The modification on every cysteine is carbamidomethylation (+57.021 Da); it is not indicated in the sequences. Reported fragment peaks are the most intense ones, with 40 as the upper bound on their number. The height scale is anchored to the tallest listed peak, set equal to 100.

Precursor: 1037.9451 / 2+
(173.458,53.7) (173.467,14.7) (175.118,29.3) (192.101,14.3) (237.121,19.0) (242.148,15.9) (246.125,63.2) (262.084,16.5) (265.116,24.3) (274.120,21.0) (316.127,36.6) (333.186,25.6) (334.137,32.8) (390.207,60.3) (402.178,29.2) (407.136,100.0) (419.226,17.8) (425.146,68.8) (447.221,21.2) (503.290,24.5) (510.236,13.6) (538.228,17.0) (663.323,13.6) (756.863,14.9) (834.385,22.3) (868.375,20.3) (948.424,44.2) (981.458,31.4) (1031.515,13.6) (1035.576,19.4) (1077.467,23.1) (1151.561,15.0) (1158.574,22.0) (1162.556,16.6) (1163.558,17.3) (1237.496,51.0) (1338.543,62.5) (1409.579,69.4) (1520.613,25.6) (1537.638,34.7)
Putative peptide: YTCIQATCENGNCLGGTR - 99%
Elemental formula: C81H131N27O31S3
Theoretical neutral mass: 2073.8666 Da
Error: +4.3 ppm
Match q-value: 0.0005
Measured neutral mass: 2073.876 Da
Peptide ends: one end was not made by the enzyme
Stretches of unproven order: Y1-T2, G11-N12, G16-T17
Interpreted peaks: 175.118 y1, 237.121 a2, 242.148 internal IQ, 246.125 internal CI-CO, 262.084 internal TC, 265.116 b2, 274.120 internal CI, 333.186 y3, 390.207 y4, 402.178 internal CIQ, 407.136 b3-H2O, 425.146 b3, 503.290 y5, 510.236 a4, 538.228 b4, 663.323 y6, 834.385 y8, 948.424 y9, 1077.467 y10, 1237.496 y11, 1338.543 y12, 1409.579 y13, 1520.613 y14-NH3, 1537.638 y14

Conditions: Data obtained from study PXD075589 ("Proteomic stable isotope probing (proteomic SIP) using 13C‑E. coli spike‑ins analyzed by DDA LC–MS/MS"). Proteins were subjected to digestion with trypsin. Acquired on Orbitrap Fusion with HCD.